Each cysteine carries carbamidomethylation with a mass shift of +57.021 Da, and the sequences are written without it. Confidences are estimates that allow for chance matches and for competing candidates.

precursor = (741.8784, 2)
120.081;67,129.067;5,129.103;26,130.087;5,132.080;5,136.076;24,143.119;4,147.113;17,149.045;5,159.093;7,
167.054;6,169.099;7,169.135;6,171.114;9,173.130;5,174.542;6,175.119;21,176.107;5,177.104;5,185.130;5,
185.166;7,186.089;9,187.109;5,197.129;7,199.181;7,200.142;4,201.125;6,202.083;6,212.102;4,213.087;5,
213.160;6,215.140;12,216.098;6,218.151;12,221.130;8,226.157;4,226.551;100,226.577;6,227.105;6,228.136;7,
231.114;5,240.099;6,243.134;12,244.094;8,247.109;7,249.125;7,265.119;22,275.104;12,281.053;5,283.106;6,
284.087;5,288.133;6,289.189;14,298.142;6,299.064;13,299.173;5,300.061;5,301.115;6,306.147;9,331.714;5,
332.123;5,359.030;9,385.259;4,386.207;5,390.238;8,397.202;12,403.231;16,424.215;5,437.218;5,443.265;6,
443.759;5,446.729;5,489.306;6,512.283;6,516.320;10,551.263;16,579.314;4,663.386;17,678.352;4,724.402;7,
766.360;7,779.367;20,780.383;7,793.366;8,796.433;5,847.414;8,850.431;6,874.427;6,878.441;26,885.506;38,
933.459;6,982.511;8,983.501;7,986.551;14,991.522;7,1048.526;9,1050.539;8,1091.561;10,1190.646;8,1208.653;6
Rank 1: EYGFTPEAVVTAAK - 99%
Calculated mass: 1481.7402 Da
Measured neutral mass: 1481.742 Da
Residues the ladder does not order: E1-Y2, G3-F4, P6-V9
Peak assignments: 147.113: y1, 218.151: y2, 289.189: y3, 390.238: y4, 489.306: y5, 885.506: y9, 986.551: y10, 1190.646: y12, 129.103: y1-H2O, 130.087: y1-NH3, 200.142: y2-H2O, 201.125: y2-NH3, 275.104: b2-H2O, 332.123: b3-H2O, 265.119: a2, 288.133: internal GFT-H2O, 298.142: internal PEA, 306.147: internal GFT, 120.081: immonium F, 136.076: immonium Y

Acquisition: Experimental condition: material: tomb wall material. Digestion: trypsin. Run on Orbitrap Exploris 480.